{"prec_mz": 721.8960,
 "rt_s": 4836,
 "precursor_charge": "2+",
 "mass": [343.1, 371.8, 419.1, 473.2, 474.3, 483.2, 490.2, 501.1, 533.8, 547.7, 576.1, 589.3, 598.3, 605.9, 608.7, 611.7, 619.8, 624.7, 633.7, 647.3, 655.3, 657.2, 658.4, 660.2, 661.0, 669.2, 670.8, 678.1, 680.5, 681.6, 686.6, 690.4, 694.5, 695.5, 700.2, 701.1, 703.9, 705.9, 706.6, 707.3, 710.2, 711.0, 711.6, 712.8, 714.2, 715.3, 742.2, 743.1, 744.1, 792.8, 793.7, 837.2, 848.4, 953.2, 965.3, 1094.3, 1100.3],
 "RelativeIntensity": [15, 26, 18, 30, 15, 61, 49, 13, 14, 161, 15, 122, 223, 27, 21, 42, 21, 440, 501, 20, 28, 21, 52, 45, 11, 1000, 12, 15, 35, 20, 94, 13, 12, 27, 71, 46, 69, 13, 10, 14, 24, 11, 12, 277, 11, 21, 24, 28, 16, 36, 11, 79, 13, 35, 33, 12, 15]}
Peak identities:
mz,ion
605.9,y6
743.1,y7 +H
953.2,y9 +PL
490.2,b2 +[TMT6plex]-LF
700.2,b4 +PL
837.2,b5 +H
965.3,b6 +Q
547.7,b7²⁺ +E
598.3,b8²⁺ +T
633.7,b9²⁺ +A
669.2,b10²⁺ +A
589.3,b8-H2O²⁺
624.7,b9-H2O²⁺
712.8,precursor-H2O²⁺
744.1,y7 M+1
Likeliest peptide: [TMT6plex]-LFPLHQETAAS
Match probability: 0.99
Molecular formula: C63[13C]4H104N15[15N]O19; Theoretical neutral mass: 1441.7768 Da; Precursor error: +0.4 ppm; Matched intensity: 75%; Bond coverage: 8 of 10; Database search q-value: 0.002; Source protein: Kinesin heavy chain isoform 5A (Kif5a, P33175); Protein positions: 1017-1027; Neutral mass: 1441.777 Da; Stretches of unproven order: L1-F2, P3-L4

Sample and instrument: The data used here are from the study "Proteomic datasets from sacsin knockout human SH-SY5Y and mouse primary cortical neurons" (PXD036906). This one is from Mus musculus. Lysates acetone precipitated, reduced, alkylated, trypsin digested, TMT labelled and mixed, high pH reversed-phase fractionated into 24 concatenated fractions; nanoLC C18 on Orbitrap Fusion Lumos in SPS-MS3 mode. Digestion was done with trypsin. Fragmentation was carried out by CID. Fragment masses are of low resolution, good to about 0.5 m/z.